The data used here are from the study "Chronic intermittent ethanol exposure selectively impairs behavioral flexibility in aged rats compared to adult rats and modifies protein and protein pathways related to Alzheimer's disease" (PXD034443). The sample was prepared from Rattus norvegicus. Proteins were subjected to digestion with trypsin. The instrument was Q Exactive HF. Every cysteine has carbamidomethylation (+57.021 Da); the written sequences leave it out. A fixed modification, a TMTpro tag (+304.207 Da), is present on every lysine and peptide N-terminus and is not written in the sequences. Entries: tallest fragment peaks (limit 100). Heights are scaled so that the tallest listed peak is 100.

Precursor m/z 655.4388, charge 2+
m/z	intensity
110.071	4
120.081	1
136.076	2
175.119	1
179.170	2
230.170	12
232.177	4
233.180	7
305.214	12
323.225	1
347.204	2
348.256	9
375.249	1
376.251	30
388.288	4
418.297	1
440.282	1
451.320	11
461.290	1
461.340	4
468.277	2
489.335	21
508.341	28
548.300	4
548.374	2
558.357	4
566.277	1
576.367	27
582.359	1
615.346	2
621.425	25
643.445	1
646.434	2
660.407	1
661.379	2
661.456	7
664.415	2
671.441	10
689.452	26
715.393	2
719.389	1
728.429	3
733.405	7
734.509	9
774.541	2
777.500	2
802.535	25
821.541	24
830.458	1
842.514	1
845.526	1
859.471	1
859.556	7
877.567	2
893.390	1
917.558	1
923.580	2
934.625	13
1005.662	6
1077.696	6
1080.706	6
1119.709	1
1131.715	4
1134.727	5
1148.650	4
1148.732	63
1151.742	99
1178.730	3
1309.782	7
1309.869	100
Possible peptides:
1. AISILGK [uncertain]
2. ALSLIGK [outside chance]
3. AISLLGK [outside chance]
I/L variants: identical fragment masses.
Precursor neutral mass: 1308.863 Da
Matched peaks, taking the likeliest candidate:
ion	m/z
y(1)	451.320
y(2)	508.341
y(3)	621.425
y(4)	734.509
y(5)	821.541
y(6)	934.625
b(1)	376.251
b(2)	489.335
b(3)	576.367
b(4)	689.452
b(5)	802.535
b(6)	859.556
b(3)-H2O	558.357
b(4)-H2O	671.441
a(1)	348.256
a(2)	461.340
a(3)	548.374
a(4)	661.456
a(5)	774.541
precursor-H2O^2+	646.434
precursor	1309.869
tag ion	305.214